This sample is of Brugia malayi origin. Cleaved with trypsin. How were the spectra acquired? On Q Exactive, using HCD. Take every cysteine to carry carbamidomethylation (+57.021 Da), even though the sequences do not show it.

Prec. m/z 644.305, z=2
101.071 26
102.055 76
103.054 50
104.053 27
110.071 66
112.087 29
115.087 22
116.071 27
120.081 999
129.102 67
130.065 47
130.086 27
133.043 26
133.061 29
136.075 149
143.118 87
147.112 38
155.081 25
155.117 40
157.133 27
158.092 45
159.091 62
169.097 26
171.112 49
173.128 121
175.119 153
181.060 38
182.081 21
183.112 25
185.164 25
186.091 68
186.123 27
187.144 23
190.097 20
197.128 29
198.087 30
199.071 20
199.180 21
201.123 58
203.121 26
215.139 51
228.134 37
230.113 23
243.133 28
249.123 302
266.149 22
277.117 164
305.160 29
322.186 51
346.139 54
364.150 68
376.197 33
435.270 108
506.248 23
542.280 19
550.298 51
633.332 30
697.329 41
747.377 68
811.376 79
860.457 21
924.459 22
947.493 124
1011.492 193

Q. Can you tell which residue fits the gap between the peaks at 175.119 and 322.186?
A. Peak-to-peak difference 147.067; matches phenylalanine (F), residue mass 147.068.

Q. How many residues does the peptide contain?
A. The peptide is 10 residues long.

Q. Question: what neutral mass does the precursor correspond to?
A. By the relation M = (m/z − 1.00728) × 2, M is 1286.595 Da.

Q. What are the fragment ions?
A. 175.12 -> y1, 322.19 -> y2, 435.27 -> y3, 550.30 -> y4, 697.33 -> y5, 811.38 -> y6, 924.46 -> y7, 1011.49 -> y8, 506.25 -> y8(2+), 277.12 -> b2, 364.15 -> b3, 158.09 -> y1-17, 305.16 -> y2-17, 633.33 -> y5-64, 747.38 -> y6-64, 860.46 -> y7-64, 947.49 -> y8-64, 346.14 -> b3-18, 249.12 -> a2, 173.13 -> internal SL-28, 183.11 -> internal SL-18, 201.12 -> internal SL, 228.13 -> internal LN, 102.06 -> Imm-E, 104.05 -> Imm-M, 112.09 -> Imm-R-17, 120.08 -> Imm-F

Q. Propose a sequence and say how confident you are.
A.
1. FESLNM[+15.9949]DLFR, probability 99%

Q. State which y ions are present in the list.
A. y1, y2, y3, y4, y5, y6, y7 and y8.

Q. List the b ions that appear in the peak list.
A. b2 and b3.

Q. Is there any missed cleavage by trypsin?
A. It has none.